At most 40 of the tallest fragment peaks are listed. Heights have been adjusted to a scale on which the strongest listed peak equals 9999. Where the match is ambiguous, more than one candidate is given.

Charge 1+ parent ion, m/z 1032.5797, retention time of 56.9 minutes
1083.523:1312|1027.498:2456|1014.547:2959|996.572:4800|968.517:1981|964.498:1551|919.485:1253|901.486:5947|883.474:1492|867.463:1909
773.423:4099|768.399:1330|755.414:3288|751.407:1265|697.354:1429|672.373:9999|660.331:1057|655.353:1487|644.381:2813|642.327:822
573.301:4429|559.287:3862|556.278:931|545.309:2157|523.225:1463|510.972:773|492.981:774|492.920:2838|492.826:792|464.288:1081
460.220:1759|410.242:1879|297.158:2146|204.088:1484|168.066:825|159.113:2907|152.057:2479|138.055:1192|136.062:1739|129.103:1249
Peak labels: 751.407 y6+ | 919.485 y8+ +PA | 410.242 b4+ | 573.301 b5+ +Y | 672.373 b6+ +V | 773.423 b7+ +T | 901.486 b8+ +Q | 556.278 b5-NH3+ | 655.353 b6-NH3+ | 755.414 b7-H2O+ | 883.474 b8-H2O+ | 545.309 a5+ | 644.381 a6+ | 1014.547 precursor-H2O+ | 297.158 int PAQ | 460.220 int PAQY | 559.287 int PAQYV
Possible sequences:
1. LPAQYVTQL (99%)
Mods: none; Backbone bonds with an ion: 7 of 8; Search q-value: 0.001; Protein match: Protein lin-54 homolog (LIN54, Q6MZP7); Protein positions: 473-481; Precursor neutral mass: 1031.572 Da

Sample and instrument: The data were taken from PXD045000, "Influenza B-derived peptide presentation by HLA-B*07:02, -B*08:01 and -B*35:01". The sample comes from Homo sapiens. Sample conditions: strain: C1R.B*35:01; material: B-lymphoblastoid cells; genotype: transfected with HLA-B*35:01; treatment: uninfected; extract: HLA class I peptides immunopurified with W6/32 antibody; fraction: pool 9. Sample preparation did not include digestion with a protease. The instrument used was Q Exactive.